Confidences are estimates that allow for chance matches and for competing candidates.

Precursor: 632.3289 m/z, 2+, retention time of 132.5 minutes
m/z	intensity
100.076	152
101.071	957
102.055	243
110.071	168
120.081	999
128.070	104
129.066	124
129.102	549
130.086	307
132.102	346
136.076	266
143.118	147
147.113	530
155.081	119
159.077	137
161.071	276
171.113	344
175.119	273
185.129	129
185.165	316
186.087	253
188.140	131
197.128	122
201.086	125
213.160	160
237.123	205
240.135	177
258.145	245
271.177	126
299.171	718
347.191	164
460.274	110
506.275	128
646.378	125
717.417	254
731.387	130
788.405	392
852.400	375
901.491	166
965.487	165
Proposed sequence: LGQLGSW[+15.9949]LAM[+15.9949]R, 70%
Measured neutral mass: 1262.643 Da
Fragment matches: Imm-Q = 101.071; b3 = 299.171; y7-64 = 788.405; y7 = 852.400; b2 = 171.113; y1 = 175.119; int(LGS) = 258.145; int(LGS-18) = 240.135; y8-64 = 901.491; y8 = 965.487; a2 = 143.118; y6-64 = 731.387; y4 = 506.275; a3 = 271.177

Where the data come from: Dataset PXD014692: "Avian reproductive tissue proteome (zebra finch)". The material is from Taeniopygia guttata. Sample details: run type: fraction series; extract: RIPA buffer protein extract, SDS-PAGE in-gel tryptic digest. enzyme=trypsin. Note that the data were acquired on Q Exactive with HCD fragmentation.